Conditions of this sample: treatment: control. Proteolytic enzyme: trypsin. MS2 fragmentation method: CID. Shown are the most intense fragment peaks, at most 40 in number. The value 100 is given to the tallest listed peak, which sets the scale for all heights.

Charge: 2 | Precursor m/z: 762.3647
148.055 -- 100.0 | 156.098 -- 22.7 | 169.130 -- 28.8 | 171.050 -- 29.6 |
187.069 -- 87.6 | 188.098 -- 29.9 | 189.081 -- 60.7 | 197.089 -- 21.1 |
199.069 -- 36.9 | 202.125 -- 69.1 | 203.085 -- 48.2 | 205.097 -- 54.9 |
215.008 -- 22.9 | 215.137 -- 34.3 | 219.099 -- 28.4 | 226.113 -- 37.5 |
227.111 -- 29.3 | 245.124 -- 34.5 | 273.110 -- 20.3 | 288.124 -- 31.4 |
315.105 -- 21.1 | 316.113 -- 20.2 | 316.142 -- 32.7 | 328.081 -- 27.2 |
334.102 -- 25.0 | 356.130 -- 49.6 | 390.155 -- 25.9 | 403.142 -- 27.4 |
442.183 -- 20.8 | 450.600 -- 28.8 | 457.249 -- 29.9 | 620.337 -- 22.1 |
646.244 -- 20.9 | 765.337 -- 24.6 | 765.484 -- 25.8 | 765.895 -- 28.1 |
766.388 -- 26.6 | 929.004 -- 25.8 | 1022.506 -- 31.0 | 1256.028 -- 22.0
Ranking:
1) EESGVPGPNSLPANR (confidence 60%)
2) anything else (confidence 40%)
Measured neutral mass: 1522.715 Da
Explained peaks: 403.142 = b4, 457.249 = y4, 1022.506 = y10